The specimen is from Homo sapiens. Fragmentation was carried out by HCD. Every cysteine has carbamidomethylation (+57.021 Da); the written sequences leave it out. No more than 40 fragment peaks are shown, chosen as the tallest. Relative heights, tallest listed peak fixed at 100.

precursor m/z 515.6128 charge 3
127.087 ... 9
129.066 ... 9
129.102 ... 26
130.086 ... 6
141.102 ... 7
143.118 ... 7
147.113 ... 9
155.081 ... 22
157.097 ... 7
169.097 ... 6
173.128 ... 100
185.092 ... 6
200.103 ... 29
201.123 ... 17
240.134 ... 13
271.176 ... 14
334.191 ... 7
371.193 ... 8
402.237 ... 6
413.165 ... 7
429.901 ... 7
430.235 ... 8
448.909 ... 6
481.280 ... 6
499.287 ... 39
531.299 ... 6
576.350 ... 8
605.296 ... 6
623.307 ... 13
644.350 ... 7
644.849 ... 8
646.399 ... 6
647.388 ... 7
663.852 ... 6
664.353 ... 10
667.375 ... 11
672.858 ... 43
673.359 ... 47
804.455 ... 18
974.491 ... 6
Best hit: SLGPEEKGTSGVQKK [fairly confident, 90%]
Chemical formula: C65H113N19O24; Calculated monoisotopic mass: 1543.8206 Da; Mass error: -2.6 ppm; Explained intensity: 67%; Organism: Homo sapiens; Order not shown by the fragments: S1-L2, P4-E5, E6-K7, G8-K14
Fragment annotation:
173.128 a2
673.359 y13(2+) M+1
672.858 y13(2+)
129.102 y1-18
155.081 int. GP
804.455 y8
201.123 b2
240.134 b3-18
664.353 y13-18(2+) M+1
127.087 int. GP-28
147.113 y1
430.235 y12(3+) M+1
371.193 b7(2+)
644.849 y12(2+) M+1
644.350 y12(2+)
157.097 int. GV
429.901 y12(3+)
413.165 int. GPEE
663.852 y13-18(2+)
130.086 y1-17
531.299 y10(2+)
448.909 y13(3+)